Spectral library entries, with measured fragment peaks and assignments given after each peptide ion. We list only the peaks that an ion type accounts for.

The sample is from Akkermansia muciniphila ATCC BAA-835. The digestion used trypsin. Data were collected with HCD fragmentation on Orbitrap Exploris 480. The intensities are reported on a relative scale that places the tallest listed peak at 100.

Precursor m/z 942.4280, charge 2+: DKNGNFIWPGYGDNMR
226.1181 Th, 4 b2-H2O
244.1293 Th, 4 b2
358.1720 Th, 4 b3
415.1945 Th, 2 b4
420.2019 Th, 8 y3
433.1816 Th, 4 internal NGNF
512.2095 Th, 5 b5-NH3
529.2385 Th, 6 b5
592.2485 Th, 5 y5
648.3124 Th, 2 a6
659.2752 Th, 5 b6-NH3
676.3066 Th, 6 b6
761.3912 Th, 4 a7
772.3646 Th, 7 b7-NH3
789.3875 Th, 9 b7
812.3354 Th, 7 y7
884.9137 Th, 3 y15++
892.3640 Th, 4 y8-NH3
909.3872 Th, 100 y8
933.4207 Th, 3 prec-H2O++
933.9160 Th, 9 prec-NH3++
947.4732 Th, 4 a8
958.4434 Th, 7 b8-NH3
975.4662 Th, 12 b8
1077.4515 Th, 2 y9-H2O
1078.4382 Th, 3 y9-NH3
1095.4663 Th, 51 y9
1208.5516 Th, 21 y10
1355.6202 Th, 10 y11
1469.6572 Th, 3 y12
1526.6833 Th, 7 y13
1640.7250 Th, 4 y14
Chance of being right: 0.99